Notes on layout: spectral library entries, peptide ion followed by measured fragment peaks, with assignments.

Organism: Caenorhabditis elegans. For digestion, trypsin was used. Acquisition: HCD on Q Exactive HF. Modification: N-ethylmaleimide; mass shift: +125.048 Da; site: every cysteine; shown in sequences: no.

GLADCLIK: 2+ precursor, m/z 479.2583
68.497	16	?
68.499	16	?
70.066	16	?
72.081	59	?
84.081	18	immonium K-NH3
86.097	426	immonium L/I
87.490	11	?
89.060	14	?
120.081	31	?
129.102	28	y1-H2O
130.086	31	y1-NH3
133.086	11	?
143.118	999	a2
147.076	13	?
147.113	79	y1
157.134	10	?
166.086	13	?
171.113	253	b2
187.071	17	internal AD
197.128	13	?
201.069	31	?
219.149	33	?
220.153	34	?
231.170	33	?
232.174	42	?
242.150	16	b3
247.144	39	?
248.147	50	?
256.092	11	?
260.197	75	y2
298.140	11	?
314.153	15	internal CL-CO
342.148	27	internal CL
344.091	25	internal DC
369.177	37	?
373.280	18	y3
415.128	140	internal ADC
457.176	27	internal DCL
500.217	28	?
528.213	74	internal LADC
601.338	74	y4
641.296	15	?
716.365	76	y5
787.402	298	y6
Estimated probability: 99%

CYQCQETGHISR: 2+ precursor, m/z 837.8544
116.071	32	?
120.081	41	?
127.087	34	?
128.392	42	?
129.102	75	?
136.076	99	immonium Y
155.081	41	?
173.129	33	internal IS-CO
175.119	347	y1
183.149	38	?
201.069	53	a1
201.123	36	internal IS
211.144	37	?
244.093	33	?
246.079	61	?
246.091	28	?
258.108	46	internal QE
258.145	27	?
262.151	848	y2
278.052	48	?
286.139	48	?
298.176	27	?
312.101	36	?
319.075	990	?
326.171	31	?
329.128	38	internal QC-CO
340.096	46	?
347.070	360	?
357.123	115	internal QC
364.097	183	?
364.132	463	a2
375.235	467	y3
391.197	34	y7-H2O++
392.127	380	b2
409.154	226	?
433.207	47	?
447.133	33	?
455.722	36	y8-NH3++
468.156	40	internal CQE-H2O
469.139	31	?
475.128	517	?
481.229	48	?
485.181	48	internal QCQ
486.164	77	internal CQE
488.272	101	?
492.189	43	a3
504.242	30	?
512.294	305	y4
520.186	552	b3
552.289	32	y5-NH3
569.315	668	y5
575.267	41	?
578.264	147	y9++
624.776	65	?
625.268	37	?
633.288	131	y10-H2O++
633.782	187	y10-NH3++
642.295	77	y10++
652.355	37	y6-H2O
653.337	28	y6-NH3
658.165	42	?
670.363	882	y6
703.182	124	?
720.252	40	a4
745.428	58	?
748.243	219	b4
765.268	52	?
781.395	121	y7-H2O
797.806	60	?
799.406	747	y7
806.321	55	?
806.812	218	?
814.219	28	?
815.324	533	?
820.336	49	?
828.847	135	parent-H2O++
829.341	194	parent-NH3++
876.302	56	b5
909.453	56	y8-H2O
910.439	155	y8-NH3
927.465	472	y8
960.286	34	?
980.476	36	?
1005.342	102	b6
1120.482	38	?
1137.512	87	y9-H2O
1138.496	141	y9-NH3
1155.522	999	y9
1223.568	29	?
1249.528	69	?
1255.409	52	?
1265.575	36	y10-H2O
1266.556	233	y10-NH3
1272.477	136	a9
1283.579	306	y10
1300.473	193	b9
1368.498	40	?
1385.562	34	a10
1413.553	89	b10
1500.583	42	b11
Estimated probability: 99%

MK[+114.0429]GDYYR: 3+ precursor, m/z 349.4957
74.061	77	?
84.045	38	?
84.081	999	?
86.097	261	?
87.056	268	?
88.040	34	immonium D
101.071	27	?
102.055	32	?
104.053	707	immonium M
110.072	59	?
112.087	36	immonium R-NH3
115.050	204	?
115.087	52	?
116.071	57	?
120.081	123	?
127.050	70	?
127.087	31	?
129.102	263	?
136.076	429	immonium Y
141.102	270	?
143.118	104	?
145.061	42	?
147.113	28	?
149.074	33	?
151.088	82	?
155.081	80	?
158.092	47	y1-NH3
167.070	27	?
169.595	22	y2++
171.113	28	?
173.056	73	?
173.599	56	?
175.119	265	y1
182.082	24	?
186.124	24	?
187.596	38	b2++
195.113	25	?
206.092	21	?
214.119	102	?
221.108	26	?
226.118	25	?
232.140	26	?
243.145	25	?
245.110	45	?
248.653	113	?
251.103	25	?
251.127	40	y3++
253.129	28	?
254.161	31	?
262.153	304	?
269.677	56	?
271.140	84	?
272.172	45	?
292.679	63	?
299.140	34	?
299.168	66	?
299.183	38	?
304.131	21	?
311.182	21	?
312.644	61	?
317.165	27	?
321.156	46	y2-NH3
321.190	147	?
338.182	445	y2
342.201	38	?
345.225	66	?
358.172	33	?
369.225	134	?
392.685	43	?
399.714	30	?
401.198	79	?
413.717	22	?
415.192	24	internal K[+114.0429]GD
420.704	36	?
425.262	29	?
426.246	321	?
429.709	224	?
434.701	102	?
450.238	36	?
452.758	21	?
453.257	172	?
458.219	39	y6++
463.212	22	?
466.717	32	?
473.255	25	?
488.279	47	?
489.212	31	?
495.229	22	?
496.299	240	?
500.281	23	?
501.246	370	y3
523.299	195	?
524.294	292	?
546.234	23	b4
584.351	41	?
616.272	76	y4
655.282	32	y5-H2O
673.294	472	y5
801.390	50	?
858.409	24	?
Estimated probability: 99%

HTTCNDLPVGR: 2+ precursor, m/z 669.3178
93.045	23	?
97.197	17	?
101.071	29	?
102.055	22	?
110.072	999	immonium H
115.050	16	?
116.071	18	?
120.045	22	?
120.081	39	?
122.170	19	?
127.087	31	?
129.102	74	?
130.086	21	?
133.061	20	?
136.076	90	?
138.066	40	?
143.118	21	?
147.076	21	?
147.113	24	?
148.039	50	?
155.081	41	?
156.077	59	?
166.086	15	?
166.098	76	?
167.093	14	?
169.134	18	internal PV-CO
171.077	16	?
171.112	17	?
173.092	24	?
173.129	14	?
175.108	15	internal TT-CO
175.119	71	y1
183.149	44	internal LP-CO
184.073	23	?
187.108	22	?
189.087	23	?
193.108	25	?
194.092	36	?
195.088	123	?
197.129	20	internal PV
201.124	17	?
203.102	20	internal TT
209.129	21	?
211.119	93	a2
211.144	26	internal LP
215.139	31	?
221.103	99	b2-H2O
227.103	14	?
229.155	100	?
232.140	60	y2
234.098	15	?
239.114	454	b2
244.093	17	?
251.150	46	?
254.150	29	internal PVG
260.114	21	?
268.166	19	?
271.140	14	?
286.176	33	?
296.136	19	?
308.054	71	?
340.162	14	b3
343.198	16	?
350.219	17	?
359.029	15	?
368.229	18	?
370.688	66	?
374.211	20	?
386.174	28	?
411.235	54	y4-NH3
428.262	169	y4
511.221	23	?
536.220	20	?
541.303	15	?
541.346	344	y5
550.335	15	?
584.749	70	?
598.323	20	?
638.299	57	?
643.318	22	?
647.806	15	?
651.308	74	?
656.373	37	y6
660.312	689	parent-H2O++
740.371	80	?
770.417	50	y7
779.276	48	b6-H2O
797.287	67	b6
892.357	26	b7-H2O
910.373	37	b7
998.474	93	y8
1008.515	20	?
1034.460	16	?
1052.464	39	?
1055.492	15	?
1081.511	41	y9-H2O
1099.521	435	y9
1182.555	29	y10-H2O
1200.569	300	y10
1210.554	122	?
Estimated probability: 99%